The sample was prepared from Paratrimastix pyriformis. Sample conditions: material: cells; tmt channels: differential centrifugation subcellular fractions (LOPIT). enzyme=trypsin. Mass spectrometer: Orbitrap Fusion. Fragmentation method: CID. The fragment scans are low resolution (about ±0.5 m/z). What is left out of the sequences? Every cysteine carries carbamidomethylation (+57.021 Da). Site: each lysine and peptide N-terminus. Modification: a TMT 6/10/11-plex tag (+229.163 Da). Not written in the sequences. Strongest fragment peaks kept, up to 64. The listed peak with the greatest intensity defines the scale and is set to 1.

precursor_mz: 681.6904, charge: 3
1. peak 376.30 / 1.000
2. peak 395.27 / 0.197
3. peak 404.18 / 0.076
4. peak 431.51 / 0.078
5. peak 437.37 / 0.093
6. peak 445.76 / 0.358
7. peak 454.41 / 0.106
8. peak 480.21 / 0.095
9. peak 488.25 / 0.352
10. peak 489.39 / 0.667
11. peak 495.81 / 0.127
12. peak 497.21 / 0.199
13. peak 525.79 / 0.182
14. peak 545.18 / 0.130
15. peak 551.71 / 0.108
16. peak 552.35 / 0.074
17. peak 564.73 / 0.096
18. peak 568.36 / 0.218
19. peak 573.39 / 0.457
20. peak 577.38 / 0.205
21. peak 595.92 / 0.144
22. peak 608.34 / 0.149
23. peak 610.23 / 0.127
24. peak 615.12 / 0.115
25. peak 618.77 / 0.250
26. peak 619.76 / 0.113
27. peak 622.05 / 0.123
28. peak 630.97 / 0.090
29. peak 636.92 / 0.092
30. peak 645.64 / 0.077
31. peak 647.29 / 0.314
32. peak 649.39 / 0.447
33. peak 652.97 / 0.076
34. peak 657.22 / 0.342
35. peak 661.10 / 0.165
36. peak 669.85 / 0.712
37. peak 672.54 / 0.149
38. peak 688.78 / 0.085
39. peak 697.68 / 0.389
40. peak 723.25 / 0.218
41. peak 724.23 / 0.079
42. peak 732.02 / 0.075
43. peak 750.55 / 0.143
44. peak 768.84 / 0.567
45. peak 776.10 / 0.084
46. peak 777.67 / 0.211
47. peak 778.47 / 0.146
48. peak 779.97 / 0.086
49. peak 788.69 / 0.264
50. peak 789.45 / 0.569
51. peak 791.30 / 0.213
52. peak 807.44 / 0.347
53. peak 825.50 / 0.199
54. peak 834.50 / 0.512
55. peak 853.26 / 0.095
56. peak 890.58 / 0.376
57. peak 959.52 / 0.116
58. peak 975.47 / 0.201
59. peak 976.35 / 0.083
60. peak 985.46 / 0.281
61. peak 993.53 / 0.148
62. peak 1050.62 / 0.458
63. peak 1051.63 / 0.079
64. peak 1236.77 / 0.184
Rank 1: VSGFGNVCWGTCLK (confidence 99%)
Chemical formula: C85[13C]8H145N21[15N]2O24S2; Cleavages seen: 8 of 13; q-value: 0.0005; Measured neutral mass: 2042.049 Da
Ions assigned: 376.30 = y1, 489.39 = y2, 789.45 = y5-H2O, 768.84 = b12-H2O 2+, 834.50 = b13 2+, 1050.62 = b8, 649.39 = y3, 697.68 = b11 2+, 890.58 = b7, 445.76 = b7 2+, 807.44 = y5, 647.29 = b10 2+, 618.77 = b9 2+, 791.30 = b6, 577.38 = y7 2+, 825.50 = b13-H2O 2+, 1236.77 = b9, 525.79 = b8 2+, 993.53 = y6, 750.55 = y4, 1051.63 = b8 M+1, 404.18 = y5 2+